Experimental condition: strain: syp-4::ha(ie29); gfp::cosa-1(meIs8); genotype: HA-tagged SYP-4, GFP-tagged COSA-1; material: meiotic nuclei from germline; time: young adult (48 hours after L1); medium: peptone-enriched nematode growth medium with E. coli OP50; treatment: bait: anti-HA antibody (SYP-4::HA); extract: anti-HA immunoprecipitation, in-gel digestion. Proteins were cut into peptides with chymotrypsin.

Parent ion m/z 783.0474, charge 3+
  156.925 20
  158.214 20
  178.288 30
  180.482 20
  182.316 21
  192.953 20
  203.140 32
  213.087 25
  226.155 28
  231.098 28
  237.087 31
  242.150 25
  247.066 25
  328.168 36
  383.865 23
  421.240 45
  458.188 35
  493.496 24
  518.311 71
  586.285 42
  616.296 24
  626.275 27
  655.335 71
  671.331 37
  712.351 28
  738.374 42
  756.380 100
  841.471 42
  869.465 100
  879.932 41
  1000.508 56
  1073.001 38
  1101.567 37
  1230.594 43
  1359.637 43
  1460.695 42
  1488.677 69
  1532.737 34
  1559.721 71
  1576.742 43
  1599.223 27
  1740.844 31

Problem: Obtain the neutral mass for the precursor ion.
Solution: M = (m/z − 1.00728) × 3 = 2346.120 Da.

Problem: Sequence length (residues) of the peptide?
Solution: The peptide has 21 residues.

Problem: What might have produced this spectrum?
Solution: {"RHFVDTIMTEEEAKAEAADAL": "secure, 99%"}

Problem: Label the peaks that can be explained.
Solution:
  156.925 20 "n/a"
  158.214 20 "n/a"
  178.288 30 "n/a"
  180.482 20 "n/a"
  182.316 21 "n/a"
  192.953 20 "n/a"
  203.140 32 "y2"
  213.087 25 "TE-H2O internal"
  226.155 28 "n/a"
  231.098 28 "TE internal"
  237.087 31 "n/a"
  242.150 25 "n/a"
  247.066 25 "n/a"
  328.168 36 "b5 2+"
  383.865 23 "n/a"
  421.240 45 "n/a"
  458.188 35 "n/a"
  493.496 24 "n/a"
  518.311 71 "n/a"
  586.285 42 "n/a"
  616.296 24 "n/a"
  626.275 27 "n/a"
  655.335 71 "b5"
  671.331 37 "n/a"
  712.351 28 "n/a"
  738.374 42 "b6-H2O"
  756.380 100 "b6"
  841.471 42 "a7"
  869.465 100 "b7"
  879.932 41 "b15 2+"
  1000.508 56 "b8"
  1073.001 38 "b19 2+"
  1101.567 37 "b9"
  1230.594 43 "b10"
  1359.637 43 "b11"
  1460.695 42 "a12"
  1488.677 69 "b12"
  1532.737 34 "n/a"
  1559.721 71 "b13"
  1576.742 43 "n/a"
  1599.223 27 "n/a"
  1740.844 31 "b15-H2O"